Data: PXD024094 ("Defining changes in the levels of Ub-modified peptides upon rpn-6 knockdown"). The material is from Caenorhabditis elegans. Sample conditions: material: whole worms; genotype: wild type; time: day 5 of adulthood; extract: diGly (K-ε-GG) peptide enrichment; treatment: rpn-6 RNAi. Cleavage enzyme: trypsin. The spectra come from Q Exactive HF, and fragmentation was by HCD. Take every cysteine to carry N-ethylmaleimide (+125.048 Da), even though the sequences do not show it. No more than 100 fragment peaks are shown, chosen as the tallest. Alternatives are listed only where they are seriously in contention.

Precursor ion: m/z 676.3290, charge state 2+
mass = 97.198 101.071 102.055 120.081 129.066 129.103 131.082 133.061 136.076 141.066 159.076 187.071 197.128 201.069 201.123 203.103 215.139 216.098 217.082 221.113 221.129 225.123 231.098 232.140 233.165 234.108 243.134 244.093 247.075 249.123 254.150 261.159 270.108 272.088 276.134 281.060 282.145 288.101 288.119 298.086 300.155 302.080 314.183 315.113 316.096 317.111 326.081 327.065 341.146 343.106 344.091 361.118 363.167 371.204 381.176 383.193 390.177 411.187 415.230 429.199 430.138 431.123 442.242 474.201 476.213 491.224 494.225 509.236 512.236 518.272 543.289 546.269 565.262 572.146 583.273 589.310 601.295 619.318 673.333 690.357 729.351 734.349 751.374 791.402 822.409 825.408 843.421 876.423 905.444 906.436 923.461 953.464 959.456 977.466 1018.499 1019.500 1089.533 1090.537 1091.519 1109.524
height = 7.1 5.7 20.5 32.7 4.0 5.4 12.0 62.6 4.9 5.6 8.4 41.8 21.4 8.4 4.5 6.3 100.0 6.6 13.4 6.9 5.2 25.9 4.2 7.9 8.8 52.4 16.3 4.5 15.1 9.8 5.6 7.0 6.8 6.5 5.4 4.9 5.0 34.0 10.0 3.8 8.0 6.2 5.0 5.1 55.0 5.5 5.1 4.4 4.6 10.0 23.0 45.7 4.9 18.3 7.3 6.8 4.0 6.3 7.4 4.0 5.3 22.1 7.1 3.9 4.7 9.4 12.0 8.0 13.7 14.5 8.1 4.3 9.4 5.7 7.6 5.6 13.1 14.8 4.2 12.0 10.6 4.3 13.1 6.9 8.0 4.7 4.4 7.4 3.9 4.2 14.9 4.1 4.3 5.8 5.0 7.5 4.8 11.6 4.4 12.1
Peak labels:
  133.061 y1 +N
  234.108 y2 +T
  381.176 y3 +F
  509.236 y4 +Q
  751.374 y5 +K[GG]
  822.409 y6 +A
  923.461 y7 +T
  1109.524 y9 +GE
  243.134 b2 +EL
  300.155 b3 +G
  429.199 b4 +E
  843.421 b7 +TAK[GG]
  216.098 y2-H2O
  217.082 y2-NH3
  363.167 y3-H2O
  491.224 y4-H2O
  734.349 y5-NH3
  905.444 y7-H2O
  906.436 y7-NH3
  1091.519 y9-H2O
  225.123 b2-H2O
  282.145 b3-H2O
  411.187 b4-H2O
  512.236 b5-H2O
  583.273 b6-H2O
  825.408 b7-H2O
  953.464 b8-H2O
  601.295 b10-H2O^2
  102.055 a1
  215.139 a2
  159.076 internal-GE-CO
  187.071 internal-GE
  203.103 internal-ET-CO
  221.129 internal-FT-CO
  231.098 internal-ET
  249.123 internal-FT
  270.108 internal-GET-H2O
  276.134 internal-QF
  288.119 internal-GET
  314.183 internal-AK[GG]
  371.204 internal-K[GG]Q
  415.230 internal-TAK[GG]
  442.242 internal-AK[GG]Q
  518.272 internal-K[GG]QF
  543.289 internal-TAK[GG]Q
  589.310 internal-AK[GG]QF
  619.318 internal-K[GG]QFT
  101.071 Imm-Q
  120.081 Imm-F
Assignment: ELGETAK[GG]QFTN - 99%
Modifications: a diglycine remnant of ubiquitin on K7; Molecular formula: C57H90N16O22; Calculated monoisotopic mass: 1350.6416 Da; Precursor error: +1.4 ppm; Matched intensity: 58%; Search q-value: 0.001; Measured neutral mass: 1350.643 Da; Peptide ends: one end was not made by the enzyme